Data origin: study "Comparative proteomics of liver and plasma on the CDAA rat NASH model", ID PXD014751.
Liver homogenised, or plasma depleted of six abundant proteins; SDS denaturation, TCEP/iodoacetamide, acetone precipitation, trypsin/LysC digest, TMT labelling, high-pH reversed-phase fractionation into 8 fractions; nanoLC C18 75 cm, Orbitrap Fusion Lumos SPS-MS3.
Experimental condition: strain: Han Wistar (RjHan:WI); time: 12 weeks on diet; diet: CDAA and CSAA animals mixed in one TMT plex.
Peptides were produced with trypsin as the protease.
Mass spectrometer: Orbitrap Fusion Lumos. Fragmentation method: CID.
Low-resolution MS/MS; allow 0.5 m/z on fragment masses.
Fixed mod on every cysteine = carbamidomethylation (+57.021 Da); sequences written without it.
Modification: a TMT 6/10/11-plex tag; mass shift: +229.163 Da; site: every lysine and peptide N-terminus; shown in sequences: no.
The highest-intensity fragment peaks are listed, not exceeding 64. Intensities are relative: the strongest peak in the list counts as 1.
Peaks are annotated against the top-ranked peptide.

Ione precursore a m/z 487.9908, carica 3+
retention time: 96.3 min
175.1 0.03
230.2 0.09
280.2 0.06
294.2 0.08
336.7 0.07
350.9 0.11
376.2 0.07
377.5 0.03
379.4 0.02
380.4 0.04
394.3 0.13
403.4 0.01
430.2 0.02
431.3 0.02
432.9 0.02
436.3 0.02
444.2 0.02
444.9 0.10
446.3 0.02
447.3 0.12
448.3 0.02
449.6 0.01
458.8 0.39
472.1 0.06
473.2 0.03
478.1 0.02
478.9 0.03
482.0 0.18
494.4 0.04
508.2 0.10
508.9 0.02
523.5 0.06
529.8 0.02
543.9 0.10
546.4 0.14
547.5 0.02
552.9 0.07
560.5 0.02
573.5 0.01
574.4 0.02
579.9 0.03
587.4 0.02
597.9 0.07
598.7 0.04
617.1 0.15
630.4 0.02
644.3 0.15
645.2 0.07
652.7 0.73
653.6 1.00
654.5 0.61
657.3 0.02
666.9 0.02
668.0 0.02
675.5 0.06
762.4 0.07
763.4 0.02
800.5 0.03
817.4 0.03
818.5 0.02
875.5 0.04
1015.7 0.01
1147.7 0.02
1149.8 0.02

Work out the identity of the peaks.
* 376.2 = y1
* 447.3 = y2
* 546.4 = y3
* 675.5 = y4
* 762.4 = y5
* 875.5 = y6
* 587.4 = b1
* 294.2 = b1++
* 350.9 = b2++
* 394.3 = b3++
* 458.8 = b4++
* 1015.7 = b5
* 508.2 = b5++
* 543.9 = b6++
* 430.2 = y2-NH3
* 482.0 = precursor-H2O+++
* 448.3 = y2 13C
* 547.5 = y3 13C
* 763.4 = y5 13C

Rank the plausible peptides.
{"KLSEVAK": 0.99}

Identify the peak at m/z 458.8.
m/z 458.8, ion b4++, the first 4 residues (KLSE), charge 2+.

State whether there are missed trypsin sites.
After K1; 1 in total.

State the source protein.
Omega-amidase NIT2 (Nit2, Q497B0), residues 68 to 74.

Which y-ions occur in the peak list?
y1, y2, y3, y4, y5 and y6.